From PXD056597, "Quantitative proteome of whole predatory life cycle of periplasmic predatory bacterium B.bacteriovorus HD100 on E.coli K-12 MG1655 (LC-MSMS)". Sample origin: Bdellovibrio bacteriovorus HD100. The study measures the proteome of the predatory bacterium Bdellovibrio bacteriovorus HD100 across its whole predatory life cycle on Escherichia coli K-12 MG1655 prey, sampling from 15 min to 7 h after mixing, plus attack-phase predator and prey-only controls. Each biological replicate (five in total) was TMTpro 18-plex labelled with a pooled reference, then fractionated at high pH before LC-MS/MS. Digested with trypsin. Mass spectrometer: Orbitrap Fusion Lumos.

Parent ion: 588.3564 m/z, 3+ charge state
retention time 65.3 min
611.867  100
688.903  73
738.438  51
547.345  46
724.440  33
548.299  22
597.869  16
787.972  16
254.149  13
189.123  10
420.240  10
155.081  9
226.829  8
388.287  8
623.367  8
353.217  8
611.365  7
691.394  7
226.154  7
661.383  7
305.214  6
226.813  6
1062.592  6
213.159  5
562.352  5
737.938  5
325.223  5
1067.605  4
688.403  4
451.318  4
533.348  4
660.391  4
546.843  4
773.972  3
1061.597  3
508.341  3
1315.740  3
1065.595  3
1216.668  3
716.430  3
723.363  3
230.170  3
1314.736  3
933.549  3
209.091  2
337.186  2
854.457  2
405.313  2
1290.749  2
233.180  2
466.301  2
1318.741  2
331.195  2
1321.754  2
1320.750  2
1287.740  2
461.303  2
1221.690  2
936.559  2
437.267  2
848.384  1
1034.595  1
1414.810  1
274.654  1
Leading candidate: [+304.2071]-DQLK[+304.2071]EPGVVIG, 99%
Modifications: a TMTpro tag on the N-terminus and a TMTpro tag on K4; Elemental formula: C67[13C]14H137N15[15N]4O23; Precursor mass error: -0.7 ppm; Intensity explained: 65%; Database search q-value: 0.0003; Stretches of unproven order: I10-G11
Assignments: y(2) (189.12); b(1) (420.24); b(2) (548.30); b(3) (661.38); b(4)^2 (547.35); b(5)^2 (611.87); b(6)^2 (660.39); b(7)^2 (688.90); b(8)^2 (738.44); b(9)^2 (787.97); internal-PG (155.08); internal-VI (213.16); internal-PGV (254.15); internal-PGVV (353.22); internal-PGVVI (466.30); internal-K[+304.2071]E (562.35); whole tag (305.21)